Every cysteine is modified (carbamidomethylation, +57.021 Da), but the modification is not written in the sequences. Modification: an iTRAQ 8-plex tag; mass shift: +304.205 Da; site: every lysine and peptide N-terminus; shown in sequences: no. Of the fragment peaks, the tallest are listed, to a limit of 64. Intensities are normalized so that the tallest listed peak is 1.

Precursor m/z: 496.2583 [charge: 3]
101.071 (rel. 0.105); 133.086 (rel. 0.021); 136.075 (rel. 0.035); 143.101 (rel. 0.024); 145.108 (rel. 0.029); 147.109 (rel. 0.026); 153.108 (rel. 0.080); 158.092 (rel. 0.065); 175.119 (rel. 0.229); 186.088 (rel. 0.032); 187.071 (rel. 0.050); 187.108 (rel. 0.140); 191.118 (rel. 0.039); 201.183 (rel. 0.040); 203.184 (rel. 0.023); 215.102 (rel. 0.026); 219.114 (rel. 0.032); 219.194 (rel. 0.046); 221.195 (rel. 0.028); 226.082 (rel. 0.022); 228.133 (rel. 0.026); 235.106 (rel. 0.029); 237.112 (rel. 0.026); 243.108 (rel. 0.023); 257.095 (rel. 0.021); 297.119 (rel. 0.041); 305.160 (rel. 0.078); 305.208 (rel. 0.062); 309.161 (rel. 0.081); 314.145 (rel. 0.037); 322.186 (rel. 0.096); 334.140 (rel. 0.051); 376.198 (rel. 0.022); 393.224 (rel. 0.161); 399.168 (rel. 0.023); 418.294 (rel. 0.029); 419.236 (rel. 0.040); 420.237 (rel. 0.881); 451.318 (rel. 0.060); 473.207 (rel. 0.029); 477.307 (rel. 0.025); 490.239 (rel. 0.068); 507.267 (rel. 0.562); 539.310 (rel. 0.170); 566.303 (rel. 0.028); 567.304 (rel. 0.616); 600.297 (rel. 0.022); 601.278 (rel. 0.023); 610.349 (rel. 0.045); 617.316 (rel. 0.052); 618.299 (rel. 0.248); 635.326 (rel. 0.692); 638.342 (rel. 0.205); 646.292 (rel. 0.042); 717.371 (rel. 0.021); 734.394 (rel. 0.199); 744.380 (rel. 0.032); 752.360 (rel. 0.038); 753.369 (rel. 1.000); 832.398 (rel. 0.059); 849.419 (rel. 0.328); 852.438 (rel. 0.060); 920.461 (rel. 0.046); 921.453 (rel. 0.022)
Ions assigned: 175.119 -> y(1), 322.186 -> y(2), 393.224 -> y(3), 507.267 -> y(4), 635.326 -> y(5), 734.394 -> y(6), 849.419 -> y(7), 920.461 -> y(8), 420.237 -> b(1), 567.304 -> b(2), 638.342 -> b(3), 753.369 -> b(4), 852.438 -> b(5), 158.092 -> y(1)-NH3, 305.160 -> y(2)-NH3, 376.198 -> y(3)-NH3, 490.239 -> y(4)-NH3, 618.299 -> y(5)-NH3, 717.371 -> y(6)-NH3, 832.398 -> y(7)-NH3, 539.310 -> a(2), 610.349 -> a(3), 186.088 -> internal-NA, 187.071 -> internal-AD, 187.108 -> internal-DV-CO, 191.118 -> internal-FA-CO, 215.102 -> internal-DV, 219.114 -> internal-FA, 228.133 -> internal-VQ, 243.108 -> internal-QN, 314.145 -> internal-QNA, 334.140 -> internal-FAD, 101.071 -> Q immonium
Suggested sequence: DFADVQNAFR
Probability: 0.99
Other candidates: none close
Monoisotopic mass: 1485.7519 Da
Error: +0.8 ppm
Matched intensity: 85%
Backbone bonds with an ion: 9 of 9
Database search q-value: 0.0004

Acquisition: Taxon: Phaeodactylum tricornutum. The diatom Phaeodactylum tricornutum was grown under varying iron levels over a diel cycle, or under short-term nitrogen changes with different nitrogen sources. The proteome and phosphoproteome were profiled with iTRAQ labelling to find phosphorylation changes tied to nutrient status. Recorded for this sample: material: cells. Proteins were digested with trypsin. Instrument for these spectra: LTQ Orbitrap Velos.